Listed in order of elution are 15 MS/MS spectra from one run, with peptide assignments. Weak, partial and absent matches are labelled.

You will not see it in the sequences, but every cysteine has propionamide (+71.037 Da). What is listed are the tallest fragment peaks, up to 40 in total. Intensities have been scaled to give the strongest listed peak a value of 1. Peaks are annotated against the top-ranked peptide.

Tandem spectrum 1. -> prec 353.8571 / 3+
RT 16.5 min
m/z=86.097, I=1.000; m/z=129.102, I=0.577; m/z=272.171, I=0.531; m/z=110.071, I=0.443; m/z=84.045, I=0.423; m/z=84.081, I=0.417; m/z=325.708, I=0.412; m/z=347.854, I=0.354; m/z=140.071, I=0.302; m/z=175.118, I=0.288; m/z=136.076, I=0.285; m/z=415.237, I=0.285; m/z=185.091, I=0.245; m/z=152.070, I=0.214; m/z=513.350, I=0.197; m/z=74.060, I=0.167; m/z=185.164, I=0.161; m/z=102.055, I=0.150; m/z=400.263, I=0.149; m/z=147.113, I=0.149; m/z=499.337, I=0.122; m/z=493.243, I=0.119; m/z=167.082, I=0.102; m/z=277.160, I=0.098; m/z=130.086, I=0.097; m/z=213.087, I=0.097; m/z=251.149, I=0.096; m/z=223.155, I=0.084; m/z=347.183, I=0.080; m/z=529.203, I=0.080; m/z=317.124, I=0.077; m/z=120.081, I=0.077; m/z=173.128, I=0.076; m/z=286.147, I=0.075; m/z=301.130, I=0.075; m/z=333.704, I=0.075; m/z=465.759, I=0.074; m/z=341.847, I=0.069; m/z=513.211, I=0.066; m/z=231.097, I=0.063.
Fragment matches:
175.118 → y1
272.171 → y2
400.263 → y3
513.350 → y4
333.704 → y5²⁺
415.237 → y6²⁺
277.160 → y6³⁺
465.759 → y7²⁺
231.097 → b2
213.087 → b2-H2O
529.203 → b4-H2O
102.055 → a1
347.854 → parent-H2O³⁺
317.124 → internal YH(+15.99)
74.060 → imm. T
84.045 → imm. E-H2O
84.081 → imm. K-NH3
86.097 → imm. L/I
110.071 → imm. H
136.076 → imm. Y
First choice: ETYH(+15.99)IKPR (prob. 65%) or something else (prob. 35%)

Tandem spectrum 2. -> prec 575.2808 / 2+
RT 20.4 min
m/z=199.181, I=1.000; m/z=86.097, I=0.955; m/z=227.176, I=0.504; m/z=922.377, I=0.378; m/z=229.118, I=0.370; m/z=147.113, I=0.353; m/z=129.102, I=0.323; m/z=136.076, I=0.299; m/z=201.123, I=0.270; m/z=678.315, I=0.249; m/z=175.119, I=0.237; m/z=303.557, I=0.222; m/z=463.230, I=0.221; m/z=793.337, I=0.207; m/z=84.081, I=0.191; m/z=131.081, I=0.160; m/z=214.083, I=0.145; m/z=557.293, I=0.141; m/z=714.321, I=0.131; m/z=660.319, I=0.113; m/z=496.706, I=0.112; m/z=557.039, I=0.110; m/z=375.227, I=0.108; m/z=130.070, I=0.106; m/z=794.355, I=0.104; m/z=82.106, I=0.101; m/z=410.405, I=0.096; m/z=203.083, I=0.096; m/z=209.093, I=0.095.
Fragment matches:
175.119 → y1
463.230 → y5
678.315 → y7
793.337 → y8
922.377 → y9
227.176 → b2
660.319 → y7-H2O
199.181 → a2
86.097 → imm. L/I
First choice: LLEDQSGSGSR as its M+1 isotope (prob. 99%)
Formula: C45H77N15O20; Bonds covered: 5 of 10

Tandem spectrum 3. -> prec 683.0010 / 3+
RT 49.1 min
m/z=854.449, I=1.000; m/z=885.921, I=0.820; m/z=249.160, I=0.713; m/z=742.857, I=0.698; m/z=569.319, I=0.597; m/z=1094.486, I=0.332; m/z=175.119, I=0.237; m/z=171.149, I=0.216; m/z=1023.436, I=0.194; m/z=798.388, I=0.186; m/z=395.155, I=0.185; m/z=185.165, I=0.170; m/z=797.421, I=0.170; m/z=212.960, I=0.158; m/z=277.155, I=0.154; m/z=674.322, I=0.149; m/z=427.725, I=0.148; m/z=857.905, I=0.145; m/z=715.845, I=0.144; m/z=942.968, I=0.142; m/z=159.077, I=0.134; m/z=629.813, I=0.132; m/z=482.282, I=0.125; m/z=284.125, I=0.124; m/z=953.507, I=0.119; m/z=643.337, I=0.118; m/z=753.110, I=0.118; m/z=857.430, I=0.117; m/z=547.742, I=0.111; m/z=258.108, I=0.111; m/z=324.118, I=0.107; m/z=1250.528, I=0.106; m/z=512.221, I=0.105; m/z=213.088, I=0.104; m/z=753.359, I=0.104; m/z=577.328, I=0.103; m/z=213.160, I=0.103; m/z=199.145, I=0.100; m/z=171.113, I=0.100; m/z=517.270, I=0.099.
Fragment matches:
175.119 → y1
482.282 → y4
569.319 → y5
797.421 → y7
854.449 → y8
427.725 → y8²⁺
953.507 → y9
629.813 → y12²⁺
742.857 → y14²⁺
885.921 → y17²⁺
277.155 → b2
1023.436 → b9
1094.486 → b10
798.388 → y15-NH3²⁺
249.160 → a2
159.077 → internal GT
171.113 → internal LG
First choice: YLGTQPEPDAVGLDSGHIR plus a sodium ion in place of a proton (+21.982 Da), site not determined (prob. 90%)

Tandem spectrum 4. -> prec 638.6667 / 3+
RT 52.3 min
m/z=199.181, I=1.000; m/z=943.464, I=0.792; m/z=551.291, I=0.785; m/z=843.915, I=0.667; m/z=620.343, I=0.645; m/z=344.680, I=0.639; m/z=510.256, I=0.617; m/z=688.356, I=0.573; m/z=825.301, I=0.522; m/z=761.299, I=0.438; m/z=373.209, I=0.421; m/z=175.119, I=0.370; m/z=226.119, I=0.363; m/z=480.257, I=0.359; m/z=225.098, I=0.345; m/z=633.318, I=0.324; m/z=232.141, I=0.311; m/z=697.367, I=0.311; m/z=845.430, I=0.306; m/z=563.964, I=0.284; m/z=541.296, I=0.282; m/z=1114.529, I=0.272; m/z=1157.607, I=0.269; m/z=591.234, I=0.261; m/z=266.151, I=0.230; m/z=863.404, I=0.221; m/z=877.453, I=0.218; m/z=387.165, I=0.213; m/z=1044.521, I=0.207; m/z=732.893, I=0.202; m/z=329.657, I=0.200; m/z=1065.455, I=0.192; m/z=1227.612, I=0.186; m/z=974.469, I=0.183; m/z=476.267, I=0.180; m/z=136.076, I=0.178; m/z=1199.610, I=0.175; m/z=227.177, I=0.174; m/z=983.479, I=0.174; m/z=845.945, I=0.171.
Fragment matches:
175.119 → y1
476.267 → y4
943.464 → y9
1199.610 → y11
843.915 → y16²⁺
227.177 → b2
199.181 → a2
First choice: LIGGMEIQKPSGPEPGFR as its M+1 isotope (prob. 75%) or something else (prob. 25%)

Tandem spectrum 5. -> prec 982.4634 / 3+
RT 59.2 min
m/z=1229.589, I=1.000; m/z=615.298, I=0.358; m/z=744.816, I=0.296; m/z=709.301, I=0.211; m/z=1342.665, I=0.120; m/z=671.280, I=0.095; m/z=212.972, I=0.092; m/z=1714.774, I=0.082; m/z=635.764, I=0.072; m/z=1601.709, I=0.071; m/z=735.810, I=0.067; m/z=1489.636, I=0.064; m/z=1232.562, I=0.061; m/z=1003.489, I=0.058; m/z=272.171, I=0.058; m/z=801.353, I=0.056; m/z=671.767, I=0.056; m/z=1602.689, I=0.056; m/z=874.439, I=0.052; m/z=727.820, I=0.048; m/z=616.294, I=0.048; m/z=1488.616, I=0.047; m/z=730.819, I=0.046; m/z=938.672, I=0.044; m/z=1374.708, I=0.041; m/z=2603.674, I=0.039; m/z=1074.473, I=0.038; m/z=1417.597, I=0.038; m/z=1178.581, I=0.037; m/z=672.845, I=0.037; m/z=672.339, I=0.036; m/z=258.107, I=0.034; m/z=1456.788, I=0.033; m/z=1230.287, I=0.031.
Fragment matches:
874.439 → y6
1003.489 → y7
1229.589 → y9
615.298 → y9²⁺
1342.665 → y10
1417.597 → b12
709.301 → b12²⁺
1488.616 → b13
744.816 → b13²⁺
1601.709 → b14
801.353 → b14²⁺
1714.774 → b15
635.764 → b11-H2O²⁺
735.810 → b13-H2O²⁺
258.107 → internal EQ
First choice: FPTLEHCCTGGEALLPEEQEQWKR as its M+2 isotope (prob. 90%)
Formula: C128H195N35O41S2; Bonds covered: 6 of 23

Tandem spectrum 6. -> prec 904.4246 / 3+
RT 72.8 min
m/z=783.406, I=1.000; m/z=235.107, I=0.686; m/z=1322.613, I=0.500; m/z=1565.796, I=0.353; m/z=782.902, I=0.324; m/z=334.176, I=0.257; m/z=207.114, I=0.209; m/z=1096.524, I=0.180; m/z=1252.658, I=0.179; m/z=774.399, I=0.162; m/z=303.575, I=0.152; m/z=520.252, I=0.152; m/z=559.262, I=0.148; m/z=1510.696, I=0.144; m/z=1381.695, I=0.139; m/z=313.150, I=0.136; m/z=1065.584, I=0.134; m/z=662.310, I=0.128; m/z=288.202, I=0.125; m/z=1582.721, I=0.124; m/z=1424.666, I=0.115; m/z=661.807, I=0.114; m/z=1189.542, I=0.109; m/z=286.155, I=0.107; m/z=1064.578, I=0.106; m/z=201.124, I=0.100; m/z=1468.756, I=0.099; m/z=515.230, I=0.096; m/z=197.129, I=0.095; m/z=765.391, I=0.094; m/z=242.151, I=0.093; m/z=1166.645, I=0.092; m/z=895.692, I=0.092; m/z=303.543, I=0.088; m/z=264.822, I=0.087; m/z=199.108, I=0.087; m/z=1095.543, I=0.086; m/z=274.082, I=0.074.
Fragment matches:
559.262 → y4
1096.524 → y8
1322.613 → y10
661.807 → y10²⁺
1510.696 → y12
235.107 → b2
334.176 → b3
520.252 → b4
207.114 → a2
662.310 → y10²⁺ isotope
First choice: YAVWFGGSM(+15.99)LASTPEFYQVCHTK as its M+2 isotope (prob. 90%)
Formula: C125H177N29O35S2; Bonds covered: 7 of 22

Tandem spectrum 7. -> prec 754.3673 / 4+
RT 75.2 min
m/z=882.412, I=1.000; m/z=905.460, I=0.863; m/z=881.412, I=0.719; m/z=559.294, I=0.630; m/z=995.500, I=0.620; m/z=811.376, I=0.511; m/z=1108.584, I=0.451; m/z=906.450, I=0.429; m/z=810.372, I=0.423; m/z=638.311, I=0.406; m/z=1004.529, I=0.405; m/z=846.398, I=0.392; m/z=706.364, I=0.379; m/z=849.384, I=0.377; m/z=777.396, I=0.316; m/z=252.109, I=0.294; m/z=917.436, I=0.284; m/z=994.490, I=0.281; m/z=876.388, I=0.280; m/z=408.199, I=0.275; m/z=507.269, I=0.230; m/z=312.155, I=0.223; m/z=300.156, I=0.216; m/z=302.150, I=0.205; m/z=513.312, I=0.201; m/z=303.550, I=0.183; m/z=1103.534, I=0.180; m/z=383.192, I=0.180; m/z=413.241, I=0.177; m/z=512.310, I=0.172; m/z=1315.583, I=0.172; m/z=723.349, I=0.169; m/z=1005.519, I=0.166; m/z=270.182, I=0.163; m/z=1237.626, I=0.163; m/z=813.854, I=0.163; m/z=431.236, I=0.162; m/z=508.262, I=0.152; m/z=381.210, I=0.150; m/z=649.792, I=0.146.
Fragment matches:
846.398 → y7
917.436 → y8
1103.534 → y10
1315.583 → b12
813.854 → b15²⁺
849.384 → b16²⁺
First choice: ESGGHHYVSM(+15.99)TLPVDAVLSVAPEETWGK as its M+2 isotope (prob. 55%) or something else (prob. 45%)

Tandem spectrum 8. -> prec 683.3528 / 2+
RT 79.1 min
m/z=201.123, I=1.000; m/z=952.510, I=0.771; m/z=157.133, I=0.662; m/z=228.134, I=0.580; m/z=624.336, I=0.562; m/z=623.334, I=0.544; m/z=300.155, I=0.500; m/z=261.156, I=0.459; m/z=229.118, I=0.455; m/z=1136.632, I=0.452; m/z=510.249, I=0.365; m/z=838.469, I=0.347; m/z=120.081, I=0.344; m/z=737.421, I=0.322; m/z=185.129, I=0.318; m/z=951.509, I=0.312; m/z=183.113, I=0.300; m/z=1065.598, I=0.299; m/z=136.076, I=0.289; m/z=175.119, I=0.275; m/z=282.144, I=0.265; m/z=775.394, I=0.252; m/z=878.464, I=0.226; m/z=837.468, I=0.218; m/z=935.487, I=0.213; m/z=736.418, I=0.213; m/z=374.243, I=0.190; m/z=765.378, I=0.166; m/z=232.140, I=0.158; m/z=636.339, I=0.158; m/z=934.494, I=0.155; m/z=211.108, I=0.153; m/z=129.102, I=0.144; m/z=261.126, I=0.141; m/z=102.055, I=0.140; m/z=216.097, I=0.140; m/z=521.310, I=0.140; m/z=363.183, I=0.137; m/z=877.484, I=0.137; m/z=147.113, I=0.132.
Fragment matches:
147.113 → y1
261.156 → y3
374.243 → y4
521.310 → y5
636.339 → y6
765.378 → y7
878.464 → y8
228.134 → b3
129.102 → y1-H2O
102.055 → imm. E
120.081 → imm. F
First choice: GGLLM(+15.99)LEN(+0.98)FIGGK (prob. 99%)
Formula: C61H100N14O19S; Error: -7.3 ppm; Bonds covered: 8 of 12

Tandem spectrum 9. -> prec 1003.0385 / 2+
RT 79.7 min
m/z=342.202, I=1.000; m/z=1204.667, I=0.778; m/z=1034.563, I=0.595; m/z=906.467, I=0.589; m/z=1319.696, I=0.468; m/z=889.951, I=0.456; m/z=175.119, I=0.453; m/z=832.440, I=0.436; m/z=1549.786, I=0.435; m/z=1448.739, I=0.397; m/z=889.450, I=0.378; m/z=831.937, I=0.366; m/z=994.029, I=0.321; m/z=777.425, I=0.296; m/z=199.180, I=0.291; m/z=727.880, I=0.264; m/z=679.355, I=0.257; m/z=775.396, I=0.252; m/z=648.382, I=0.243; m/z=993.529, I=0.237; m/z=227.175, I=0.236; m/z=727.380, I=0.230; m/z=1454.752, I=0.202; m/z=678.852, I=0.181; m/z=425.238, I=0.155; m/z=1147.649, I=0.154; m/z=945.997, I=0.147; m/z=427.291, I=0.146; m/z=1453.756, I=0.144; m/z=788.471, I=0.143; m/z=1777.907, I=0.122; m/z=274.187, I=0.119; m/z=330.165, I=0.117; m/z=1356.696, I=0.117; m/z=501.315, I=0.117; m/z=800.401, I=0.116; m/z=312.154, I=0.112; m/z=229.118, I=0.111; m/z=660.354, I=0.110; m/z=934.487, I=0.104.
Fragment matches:
175.119 → y1
274.187 → y2
501.315 → y4
648.382 → y5
777.425 → y6
906.467 → y7
1034.563 → y8
1147.649 → y9
1204.667 → y10
1319.696 → y11
660.354 → y11²⁺
1448.739 → y12
1549.786 → y13
775.396 → y13²⁺
831.937 → y14²⁺
1777.907 → y15
889.450 → y15²⁺
945.997 → y16²⁺
227.175 → b2
342.202 → b3
800.401 → b7
1356.696 → b12
678.852 → b12²⁺
199.180 → a2
993.529 → parent-H2O²⁺
994.029 → parent-NH3²⁺
229.118 → internal LD
312.154 → internal DLT-H2O
330.165 → internal DLT
679.355 → b12²⁺ isotope
832.440 → y14²⁺ isotope
889.951 → y15²⁺ isotope
First choice: LLDLTEDGLKEEFNLVR as its M+1 isotope (prob. 99%)
Formula: C89H146N22O30; Bonds covered: 15 of 16

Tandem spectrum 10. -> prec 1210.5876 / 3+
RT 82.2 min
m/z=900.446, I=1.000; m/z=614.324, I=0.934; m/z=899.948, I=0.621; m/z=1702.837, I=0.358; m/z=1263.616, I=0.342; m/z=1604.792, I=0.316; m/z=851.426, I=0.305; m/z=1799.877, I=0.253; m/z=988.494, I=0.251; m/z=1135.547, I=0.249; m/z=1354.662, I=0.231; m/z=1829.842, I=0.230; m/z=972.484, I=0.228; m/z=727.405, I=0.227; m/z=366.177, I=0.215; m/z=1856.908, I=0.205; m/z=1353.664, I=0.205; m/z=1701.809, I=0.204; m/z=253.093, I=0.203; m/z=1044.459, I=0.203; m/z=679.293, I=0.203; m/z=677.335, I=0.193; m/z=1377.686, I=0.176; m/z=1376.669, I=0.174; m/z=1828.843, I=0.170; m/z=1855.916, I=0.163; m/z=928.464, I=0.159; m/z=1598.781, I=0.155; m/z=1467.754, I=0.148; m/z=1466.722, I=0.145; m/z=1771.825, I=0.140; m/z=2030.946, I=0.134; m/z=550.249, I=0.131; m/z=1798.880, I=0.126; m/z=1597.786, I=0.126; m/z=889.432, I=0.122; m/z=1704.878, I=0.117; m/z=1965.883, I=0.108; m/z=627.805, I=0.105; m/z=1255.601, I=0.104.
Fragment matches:
614.324 → y5
727.405 → y6
972.484 → y8
1135.547 → y9
1263.616 → y10
1604.792 → y13
851.426 → y14²⁺
1798.880 → y15
899.948 → y15²⁺
1855.916 → y16
928.464 → y16²⁺
253.093 → b2
366.177 → b3
1044.459 → b9
627.805 → b11²⁺
1353.664 → b12
677.335 → b12²⁺
1597.786 → b14
1771.825 → b15
1828.843 → b16
1354.662 → b24-H2O²⁺
550.249 → internal PPPEE
679.293 → internal PPPEEE
900.446 → y15²⁺ isotope
1598.781 → b14 isotope
1799.877 → y15 isotope
1829.842 → b16 isotope
1856.908 → y16 isotope
First choice: DHLPPPEEEPLVLMCGPPPMIQYACLPNLDR as its M+3 isotope (prob. 98%)
Formula: C161H252N40O47S4; Bonds covered: 15 of 30

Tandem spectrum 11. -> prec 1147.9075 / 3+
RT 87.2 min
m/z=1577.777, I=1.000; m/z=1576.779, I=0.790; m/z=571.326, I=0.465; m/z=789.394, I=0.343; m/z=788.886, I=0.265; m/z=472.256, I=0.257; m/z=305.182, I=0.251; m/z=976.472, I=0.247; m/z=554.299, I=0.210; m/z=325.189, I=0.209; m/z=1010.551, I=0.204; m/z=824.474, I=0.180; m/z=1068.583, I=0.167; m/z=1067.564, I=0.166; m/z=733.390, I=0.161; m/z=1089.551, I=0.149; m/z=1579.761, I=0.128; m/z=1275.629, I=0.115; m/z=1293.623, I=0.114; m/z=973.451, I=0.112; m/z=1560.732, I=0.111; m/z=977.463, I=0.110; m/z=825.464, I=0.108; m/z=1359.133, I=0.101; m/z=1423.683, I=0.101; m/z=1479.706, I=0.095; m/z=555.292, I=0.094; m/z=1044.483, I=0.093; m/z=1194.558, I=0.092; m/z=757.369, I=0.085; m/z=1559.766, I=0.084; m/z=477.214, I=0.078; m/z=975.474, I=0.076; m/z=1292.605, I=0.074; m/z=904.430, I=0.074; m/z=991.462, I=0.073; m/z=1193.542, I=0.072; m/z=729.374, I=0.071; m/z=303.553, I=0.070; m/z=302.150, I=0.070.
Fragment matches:
305.182 → y3
733.390 → y8
976.472 → y10
1089.551 → y11
1275.629 → y12
1479.706 → y14
1576.779 → y15
788.886 → y15²⁺
325.189 → b3
472.256 → b4
571.326 → b5
824.474 → b8
1010.551 → b9
1067.564 → b10
1559.766 → y15-NH3
554.299 → b5-NH3
302.150 → internal PGF
789.394 → y15²⁺ isotope
1577.777 → y15 isotope
First choice: NPIFVPGVWGPYFSAMVPGFWLNEGGQSVTGK as its M+3 isotope (prob. 90%)
Formula: C164H232N38O42S; Bonds covered: 13 of 31

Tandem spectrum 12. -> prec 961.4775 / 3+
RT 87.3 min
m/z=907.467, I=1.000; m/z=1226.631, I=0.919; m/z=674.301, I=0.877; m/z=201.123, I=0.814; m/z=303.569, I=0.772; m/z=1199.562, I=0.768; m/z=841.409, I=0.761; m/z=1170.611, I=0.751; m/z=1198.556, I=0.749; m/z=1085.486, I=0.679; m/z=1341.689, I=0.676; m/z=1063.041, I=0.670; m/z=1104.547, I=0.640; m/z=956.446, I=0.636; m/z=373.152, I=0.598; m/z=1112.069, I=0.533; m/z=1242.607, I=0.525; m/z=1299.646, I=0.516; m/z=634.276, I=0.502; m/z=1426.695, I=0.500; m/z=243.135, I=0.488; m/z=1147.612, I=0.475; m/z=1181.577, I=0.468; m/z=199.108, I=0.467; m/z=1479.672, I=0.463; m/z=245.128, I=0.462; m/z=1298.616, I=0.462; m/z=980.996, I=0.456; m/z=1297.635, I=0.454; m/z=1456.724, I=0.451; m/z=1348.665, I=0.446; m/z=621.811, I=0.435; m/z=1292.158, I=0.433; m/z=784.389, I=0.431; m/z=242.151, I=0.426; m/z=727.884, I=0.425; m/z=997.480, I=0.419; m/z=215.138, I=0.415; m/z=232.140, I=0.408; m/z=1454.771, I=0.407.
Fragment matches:
784.389 → y5
841.409 → y6
956.446 → y7
1085.486 → y8
1198.556 → y9
1297.635 → y10
1426.695 → y11
1242.607 → b11
621.811 → b11²⁺
1341.689 → b12
1454.771 → b13
727.884 → b13²⁺
1181.577 → b21²⁺
1199.562 → y9 isotope
First choice: N(+0.98)ANELSVLRDEVLEVLEDGHQWWK as its M+2 isotope (prob. 50%) or NAN(+0.98)ELSVLRDEVLEVLEDGHQWWK as its M+2 isotope (prob. 35%) or something else (prob. 15%)

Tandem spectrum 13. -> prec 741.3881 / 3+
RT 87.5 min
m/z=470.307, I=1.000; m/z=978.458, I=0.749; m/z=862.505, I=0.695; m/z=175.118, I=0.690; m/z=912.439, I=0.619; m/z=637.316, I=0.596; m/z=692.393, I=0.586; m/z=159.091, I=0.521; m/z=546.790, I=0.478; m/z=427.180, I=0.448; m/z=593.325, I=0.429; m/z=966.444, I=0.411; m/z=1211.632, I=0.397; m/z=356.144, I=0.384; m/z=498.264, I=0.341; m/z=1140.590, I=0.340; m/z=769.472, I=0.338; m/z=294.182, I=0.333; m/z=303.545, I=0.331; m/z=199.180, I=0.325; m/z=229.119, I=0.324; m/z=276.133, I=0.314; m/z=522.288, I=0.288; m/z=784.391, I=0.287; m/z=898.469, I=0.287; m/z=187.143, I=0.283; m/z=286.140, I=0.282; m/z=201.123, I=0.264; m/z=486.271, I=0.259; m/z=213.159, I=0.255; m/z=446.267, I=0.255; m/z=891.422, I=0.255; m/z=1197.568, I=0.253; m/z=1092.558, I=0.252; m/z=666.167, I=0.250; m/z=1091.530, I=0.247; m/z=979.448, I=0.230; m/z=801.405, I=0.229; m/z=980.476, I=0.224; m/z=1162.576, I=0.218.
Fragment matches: no ion series assigned
First choice: unknown

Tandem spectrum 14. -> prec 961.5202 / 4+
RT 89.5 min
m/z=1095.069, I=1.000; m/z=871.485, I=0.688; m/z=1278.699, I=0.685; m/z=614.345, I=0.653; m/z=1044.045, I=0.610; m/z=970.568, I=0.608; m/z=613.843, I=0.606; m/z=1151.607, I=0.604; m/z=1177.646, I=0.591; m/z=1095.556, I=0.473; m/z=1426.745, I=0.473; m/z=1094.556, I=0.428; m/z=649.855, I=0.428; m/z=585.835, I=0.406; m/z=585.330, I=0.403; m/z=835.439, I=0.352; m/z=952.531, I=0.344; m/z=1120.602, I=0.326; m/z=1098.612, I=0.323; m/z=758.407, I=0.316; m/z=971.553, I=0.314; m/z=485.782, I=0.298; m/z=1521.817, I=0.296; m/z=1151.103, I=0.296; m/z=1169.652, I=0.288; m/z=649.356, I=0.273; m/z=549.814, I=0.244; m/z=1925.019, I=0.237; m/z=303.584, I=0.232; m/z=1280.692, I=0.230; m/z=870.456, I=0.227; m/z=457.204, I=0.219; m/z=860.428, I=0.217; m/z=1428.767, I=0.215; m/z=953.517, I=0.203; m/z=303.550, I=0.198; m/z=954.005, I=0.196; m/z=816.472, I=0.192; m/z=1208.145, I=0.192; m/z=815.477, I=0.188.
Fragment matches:
815.477 → y6
952.531 → y7
1177.646 → y10
1278.699 → y11
1521.817 → y14
870.456 → y16²⁺
1044.045 → y19²⁺
1094.556 → y20²⁺
1151.103 → y21²⁺
758.407 → b7
871.485 → b8
970.568 → b9
1098.612 → b10
1169.652 → b11
1426.745 → b14
953.517 → y18-H2O²⁺
954.005 → y18-NH3²⁺
1280.692 → b13-NH3
1151.607 → y21²⁺ isotope
First choice: FPELSLALVQAGAEILTYPSAFGSVTGPAHWEVLLR as its M+3 isotope (prob. 85%) or something else (prob. 15%)
Formula: C180H275N43O50; Bonds covered: 15 of 35

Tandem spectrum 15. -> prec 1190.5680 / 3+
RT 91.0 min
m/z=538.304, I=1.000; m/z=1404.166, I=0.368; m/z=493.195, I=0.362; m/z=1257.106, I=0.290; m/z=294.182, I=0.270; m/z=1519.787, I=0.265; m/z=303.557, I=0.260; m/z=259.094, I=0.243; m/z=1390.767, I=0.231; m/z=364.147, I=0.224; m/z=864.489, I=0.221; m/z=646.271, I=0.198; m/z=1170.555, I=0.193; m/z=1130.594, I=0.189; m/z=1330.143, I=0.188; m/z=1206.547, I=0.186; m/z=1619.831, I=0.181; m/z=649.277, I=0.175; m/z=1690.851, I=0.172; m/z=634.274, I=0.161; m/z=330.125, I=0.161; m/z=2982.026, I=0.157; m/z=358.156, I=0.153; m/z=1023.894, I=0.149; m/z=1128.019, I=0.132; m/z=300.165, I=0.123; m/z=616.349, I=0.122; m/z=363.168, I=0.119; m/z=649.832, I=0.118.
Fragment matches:
294.182 → y2
538.304 → y4
864.489 → y7
1130.594 → y9
1390.767 → y11
1519.787 → y12
1170.555 → y20²⁺
1330.143 → y23²⁺
364.147 → b3
493.195 → b4
649.277 → b6
259.094 → internal EE
First choice: YAEEVGIFFTASGMDEMAVEFLHELNVPFFK as its M+2 isotope (prob. 90%)
Formula: C167H239N35O48S2; Bonds covered: 11 of 30

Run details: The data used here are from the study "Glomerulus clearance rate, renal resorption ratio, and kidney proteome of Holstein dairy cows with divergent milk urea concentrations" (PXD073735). The sample under study is from Bos taurus. The protease used was trypsin. Mass spectrometer: Q Exactive HF.